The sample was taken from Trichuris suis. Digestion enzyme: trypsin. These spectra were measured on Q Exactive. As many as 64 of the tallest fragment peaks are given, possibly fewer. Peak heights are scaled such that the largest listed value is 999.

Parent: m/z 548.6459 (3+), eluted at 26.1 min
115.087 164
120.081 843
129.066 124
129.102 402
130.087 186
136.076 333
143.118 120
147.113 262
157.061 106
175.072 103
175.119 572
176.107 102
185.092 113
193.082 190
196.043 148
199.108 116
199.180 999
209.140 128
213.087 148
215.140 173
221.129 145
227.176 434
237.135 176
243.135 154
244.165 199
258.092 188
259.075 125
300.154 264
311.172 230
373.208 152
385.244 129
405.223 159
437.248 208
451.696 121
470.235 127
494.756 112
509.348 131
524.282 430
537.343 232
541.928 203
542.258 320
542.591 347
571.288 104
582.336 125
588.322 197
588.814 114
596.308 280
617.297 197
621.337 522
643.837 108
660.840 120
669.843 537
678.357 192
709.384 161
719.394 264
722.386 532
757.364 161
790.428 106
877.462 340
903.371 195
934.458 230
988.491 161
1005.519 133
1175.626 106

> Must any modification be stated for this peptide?
No.

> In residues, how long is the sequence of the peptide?
It has 15 residues.

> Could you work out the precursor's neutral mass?
M = (m/z − 1.00728) × 3 = 1642.916 Da.

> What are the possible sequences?
ILLEGIQSAHANHLK - very strong, 99%

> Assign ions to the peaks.
147.113 y1; 582.336 y5; 719.394 y6; 790.428 y7; 877.462 y8; 1005.519 y9; 1175.626 y11; 588.322 y11^2+; 709.384 y13^2+; 227.176 b2; 129.102 y1-H2O; 130.087 y1-NH3; 988.491 y9-NH3; 494.756 y9-NH3^2+; 643.837 y12-H2O^2+; 199.180 a2; 300.154 int. LEG

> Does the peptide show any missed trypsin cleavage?
Zero missed sites.